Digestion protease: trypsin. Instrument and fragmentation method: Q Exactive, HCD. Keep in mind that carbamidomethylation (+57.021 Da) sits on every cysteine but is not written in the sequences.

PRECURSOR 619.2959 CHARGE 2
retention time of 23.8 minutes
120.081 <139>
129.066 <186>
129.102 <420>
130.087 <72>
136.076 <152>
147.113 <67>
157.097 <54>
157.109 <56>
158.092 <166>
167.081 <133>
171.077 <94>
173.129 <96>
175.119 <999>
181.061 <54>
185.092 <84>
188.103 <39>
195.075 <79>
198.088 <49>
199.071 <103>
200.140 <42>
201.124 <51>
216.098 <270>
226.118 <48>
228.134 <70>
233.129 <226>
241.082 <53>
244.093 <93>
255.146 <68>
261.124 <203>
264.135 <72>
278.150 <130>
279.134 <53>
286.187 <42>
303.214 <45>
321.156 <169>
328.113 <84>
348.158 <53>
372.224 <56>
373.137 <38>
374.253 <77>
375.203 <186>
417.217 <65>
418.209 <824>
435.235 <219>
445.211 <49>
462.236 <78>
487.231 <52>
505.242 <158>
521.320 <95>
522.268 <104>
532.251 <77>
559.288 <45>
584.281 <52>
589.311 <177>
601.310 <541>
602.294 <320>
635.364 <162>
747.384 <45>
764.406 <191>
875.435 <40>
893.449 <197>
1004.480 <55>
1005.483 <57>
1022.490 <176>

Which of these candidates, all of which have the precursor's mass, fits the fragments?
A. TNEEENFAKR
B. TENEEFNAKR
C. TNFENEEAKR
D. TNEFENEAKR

A

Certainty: secure
Fragment matches:
  175.119 y1
  216.098 b2
  893.449 y7
  764.406 y6
  1022.490 y8
  158.092 y1-NH3
  635.364 y5
  120.081 imm F
  199.071 b2-NH3
  521.320 y4
  328.113 b3-NH3
  374.253 y3
  1005.483 y8-H2O 13C
  157.109 y1-H2O
  1004.480 y8-H2O
  198.088 b2-H2O
  747.384 y6-NH3
  303.214 y2
  286.187 y2-NH3
  875.435 y7-H2O
  188.103 a2
  373.137 int NEE